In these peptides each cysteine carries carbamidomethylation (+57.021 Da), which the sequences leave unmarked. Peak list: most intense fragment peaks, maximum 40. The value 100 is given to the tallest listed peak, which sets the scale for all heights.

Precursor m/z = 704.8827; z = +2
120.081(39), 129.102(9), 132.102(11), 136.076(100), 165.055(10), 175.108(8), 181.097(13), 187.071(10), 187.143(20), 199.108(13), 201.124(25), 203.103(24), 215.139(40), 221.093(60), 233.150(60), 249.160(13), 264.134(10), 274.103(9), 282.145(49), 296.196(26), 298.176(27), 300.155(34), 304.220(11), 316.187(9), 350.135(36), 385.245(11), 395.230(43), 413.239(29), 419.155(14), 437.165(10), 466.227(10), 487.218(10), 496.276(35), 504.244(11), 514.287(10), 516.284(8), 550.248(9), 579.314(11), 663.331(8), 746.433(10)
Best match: YGESILPTTLTTL
Match probability: 0.99
Mods: none
Theoretical neutral mass: 1407.7497 Da
Precursor mass error: +0.8 ppm
Intensity explained: 66%
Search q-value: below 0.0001
Measured neutral mass: 1407.751 Da
Cleavage: one end was not made by the enzyme
Matched peaks:
imm. Y: 136.076
b2: 221.093
y2: 233.150
internal-PTT-H2O: 282.145
y2-H2O: 215.139
b3: 350.135
internal-PTT: 300.155
internal-LPTT: 413.239
internal-SI: 201.124
internal-TT: 203.103
b4-H2O: 419.155
internal-PT-H2O: 181.097
internal-PT: 199.108
y1: 132.102
b4: 437.165
internal-PTTLT: 514.287
internal-GE: 187.071
y7: 746.433
b5: 550.248
y3-H2O: 316.187
internal-GES: 274.103
internal-TT-CO: 175.108
b6: 663.331

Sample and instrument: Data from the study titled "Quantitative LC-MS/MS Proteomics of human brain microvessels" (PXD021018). This one is from Homo sapiens. Sample details: material: brain microvessels; extract: tryptic peptides (FASP). The peptides result from digestion with trypsin. Which instrument and fragmentation? Q Exactive HF and HCD.